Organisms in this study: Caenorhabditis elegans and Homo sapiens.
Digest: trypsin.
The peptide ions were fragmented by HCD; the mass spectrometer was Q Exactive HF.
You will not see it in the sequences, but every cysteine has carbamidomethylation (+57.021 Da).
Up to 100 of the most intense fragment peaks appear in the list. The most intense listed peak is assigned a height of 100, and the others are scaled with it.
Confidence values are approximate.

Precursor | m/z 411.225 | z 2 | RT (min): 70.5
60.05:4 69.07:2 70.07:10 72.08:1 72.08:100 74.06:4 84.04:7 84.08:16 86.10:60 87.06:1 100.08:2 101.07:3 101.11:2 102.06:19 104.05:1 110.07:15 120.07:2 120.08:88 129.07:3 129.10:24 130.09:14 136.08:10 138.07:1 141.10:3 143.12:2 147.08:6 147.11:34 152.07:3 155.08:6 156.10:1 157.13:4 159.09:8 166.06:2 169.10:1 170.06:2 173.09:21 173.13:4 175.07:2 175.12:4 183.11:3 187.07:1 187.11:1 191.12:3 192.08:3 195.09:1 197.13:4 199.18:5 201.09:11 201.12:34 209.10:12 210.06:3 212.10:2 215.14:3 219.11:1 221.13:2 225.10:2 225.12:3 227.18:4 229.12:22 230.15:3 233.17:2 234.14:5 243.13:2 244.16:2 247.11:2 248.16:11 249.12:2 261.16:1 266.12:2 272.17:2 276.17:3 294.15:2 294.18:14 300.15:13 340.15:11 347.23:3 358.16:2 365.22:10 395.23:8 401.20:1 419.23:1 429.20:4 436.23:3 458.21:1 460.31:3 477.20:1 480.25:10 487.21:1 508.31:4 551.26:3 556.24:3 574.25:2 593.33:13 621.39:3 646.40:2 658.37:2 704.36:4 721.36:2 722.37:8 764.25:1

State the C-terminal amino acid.
That is lysine (K).

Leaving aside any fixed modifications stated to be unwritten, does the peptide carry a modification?
The answer is no.

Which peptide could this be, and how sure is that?
VEIDAFK
Estimated probability: 0.99

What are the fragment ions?
immonium V at 72.08 | immonium E-18 at 84.04 | immonium K-17 at 84.08 | immonium L/I at 86.10 | immonium K at 101.11 | immonium E at 102.06 | immonium F at 120.08 | y1-18 at 129.10 | y1-17 at 130.09 | y1 at 147.11 | internal DA at 187.07 | internal AF-28 at 191.12 | a2 at 201.12 | internal EI-28 at 215.14 | internal AF at 219.11 | internal EI-18 at 225.12 | b2 at 229.12 | internal EI at 243.13 | y2-18 at 276.17 | y2 at 294.18 | internal IDA at 300.15 | internal EID-18 at 340.15 | internal EID at 358.16 | y3 at 365.22 | internal EIDA at 429.20 | y4 at 480.25 | y5 at 593.33 | y6-18 at 704.36 | y6 at 722.37

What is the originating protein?
Periplasmic protein (CELE_E04F6.9, Q19064, Caenorhabditis elegans), residues 33 to 39.